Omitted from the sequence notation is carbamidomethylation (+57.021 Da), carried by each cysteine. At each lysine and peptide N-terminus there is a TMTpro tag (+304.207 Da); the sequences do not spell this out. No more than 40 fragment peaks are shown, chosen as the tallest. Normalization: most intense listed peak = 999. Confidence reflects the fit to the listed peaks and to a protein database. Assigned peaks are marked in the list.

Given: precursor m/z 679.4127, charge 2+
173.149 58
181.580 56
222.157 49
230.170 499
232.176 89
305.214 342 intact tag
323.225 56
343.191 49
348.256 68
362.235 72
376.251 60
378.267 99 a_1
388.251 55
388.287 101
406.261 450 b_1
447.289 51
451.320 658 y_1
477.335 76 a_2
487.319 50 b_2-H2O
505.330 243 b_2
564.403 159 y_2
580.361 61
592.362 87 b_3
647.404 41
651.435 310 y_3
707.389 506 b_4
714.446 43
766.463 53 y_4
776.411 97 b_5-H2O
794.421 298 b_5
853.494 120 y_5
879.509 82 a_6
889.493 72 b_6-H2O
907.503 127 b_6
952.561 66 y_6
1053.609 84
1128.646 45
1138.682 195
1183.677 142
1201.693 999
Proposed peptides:
1) TVSDSIK, 99%
Modifications: only the fixed ones
Chemical formula: C47[13C]14H106N10[15N]4O19
Mass error: -0.1 ppm
Intensity explained: 58%
Backbone bonds with an ion: 6 of 6
Residues whose order the peaks leave open: none

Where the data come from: In terms of species, the sample is from Mus musculus. Recorded for this sample: material: chondrocytes; extract: total protein (unenriched); fraction: 05. The protein sample was treated with trypsin for digestion. Acquisition was done on Orbitrap Fusion Lumos.